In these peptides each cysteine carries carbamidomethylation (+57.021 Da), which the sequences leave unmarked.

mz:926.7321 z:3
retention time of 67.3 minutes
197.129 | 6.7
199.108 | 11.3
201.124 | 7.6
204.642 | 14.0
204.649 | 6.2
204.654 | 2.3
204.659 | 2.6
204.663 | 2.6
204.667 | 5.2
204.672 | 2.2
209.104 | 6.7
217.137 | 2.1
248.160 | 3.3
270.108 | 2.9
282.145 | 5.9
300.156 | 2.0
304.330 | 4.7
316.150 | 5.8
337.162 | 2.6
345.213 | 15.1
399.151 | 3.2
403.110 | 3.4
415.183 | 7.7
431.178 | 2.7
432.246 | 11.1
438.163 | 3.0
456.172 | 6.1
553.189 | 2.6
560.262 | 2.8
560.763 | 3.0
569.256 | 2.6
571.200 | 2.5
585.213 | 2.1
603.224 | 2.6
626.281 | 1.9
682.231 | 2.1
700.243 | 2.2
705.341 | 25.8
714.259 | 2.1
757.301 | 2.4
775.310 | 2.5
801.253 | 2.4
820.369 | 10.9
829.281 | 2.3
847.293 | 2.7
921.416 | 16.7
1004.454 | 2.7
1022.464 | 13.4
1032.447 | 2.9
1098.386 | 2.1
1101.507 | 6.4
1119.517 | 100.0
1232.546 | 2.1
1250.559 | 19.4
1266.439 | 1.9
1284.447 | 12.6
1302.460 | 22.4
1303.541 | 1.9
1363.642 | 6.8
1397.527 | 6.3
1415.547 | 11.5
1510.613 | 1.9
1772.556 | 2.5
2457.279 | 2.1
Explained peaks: int. PT (199.108), b2 (201.124), y2 (248.160), int. DGP (270.108), int. GEL-H2O (282.145), int. GEL (300.156), b3 (316.150), y3 (345.213), int. EDGP (399.151), int. DDGD (403.110), int. DGEL (415.183), b4 (431.178), y4 (432.246), y11++ (560.262), y11++ isotope (560.763), b6-H2O (585.213), b6 (603.224), y7 (705.341), b7-H2O (714.259), y8 (820.369), b8-H2O (829.281), b8 (847.293), y9 (921.416), y10-H2O (1004.454), y10 (1022.464), b11-H2O (1098.386), y11-H2O (1101.507), y11 (1119.517), y12-H2O (1232.546), y12 (1250.559), b13-H2O (1284.447), b13 (1302.460), y13 (1363.642), b14-H2O (1397.527), b14 (1415.547), b15-H2O (1510.613)
Top hit: SIDDGDEDGPDGELLMPTTDGSESPTK (confidence 99%)
Modifications: none
Precursor mass error: +1.3 ppm
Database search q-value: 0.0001
Order taken from the database: S1-I2, G5-D6, E7-D8, G9-E13, G21-E23, T26-K27

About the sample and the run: The proteins were cleaved with trypsin. Note that the instrument was Q Exactive.